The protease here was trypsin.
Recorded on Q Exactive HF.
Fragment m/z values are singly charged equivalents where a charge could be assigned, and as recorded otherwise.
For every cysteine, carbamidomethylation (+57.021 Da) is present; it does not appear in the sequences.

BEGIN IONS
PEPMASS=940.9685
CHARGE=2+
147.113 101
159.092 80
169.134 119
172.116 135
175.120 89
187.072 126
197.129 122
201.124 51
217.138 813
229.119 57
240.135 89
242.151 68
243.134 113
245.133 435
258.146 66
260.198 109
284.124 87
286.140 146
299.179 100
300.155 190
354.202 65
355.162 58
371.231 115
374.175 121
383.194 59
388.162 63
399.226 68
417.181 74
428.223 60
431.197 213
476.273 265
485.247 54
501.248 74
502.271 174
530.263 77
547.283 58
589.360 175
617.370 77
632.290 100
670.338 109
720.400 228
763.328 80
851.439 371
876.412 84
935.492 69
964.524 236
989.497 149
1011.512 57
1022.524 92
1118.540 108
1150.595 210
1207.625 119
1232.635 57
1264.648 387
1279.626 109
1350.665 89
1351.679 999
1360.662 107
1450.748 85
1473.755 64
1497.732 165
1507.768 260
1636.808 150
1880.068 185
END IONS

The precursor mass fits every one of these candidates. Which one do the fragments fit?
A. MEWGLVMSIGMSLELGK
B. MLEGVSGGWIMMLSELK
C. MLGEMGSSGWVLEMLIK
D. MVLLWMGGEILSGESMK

Selected: B, MLEGVSGGWIMMLSELK. Matched ions (b and y): 2 for A, 18 for B, 6 for C and 1 for D.

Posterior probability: 99%
Fragment matches:
y1: 147.113
immonium W: 159.092
int. EG: 187.072
int. LS: 201.124
a2: 217.138
int. LE: 243.134
b2: 245.133
y2: 260.198
int. EGV: 286.140
int. LEG: 300.155
y3-H2O: 371.231
b3: 374.175
int. SGGW: 388.162
int. LEGV: 399.226
b4: 431.197
y4: 476.273
a5: 502.271
b5: 530.263
y5: 589.360
y6: 720.400
y7: 851.439
y8: 964.524
y9: 1150.595
y10: 1207.625
y11: 1264.648
y12: 1351.679
y13: 1450.748
y14: 1507.768
y15: 1636.808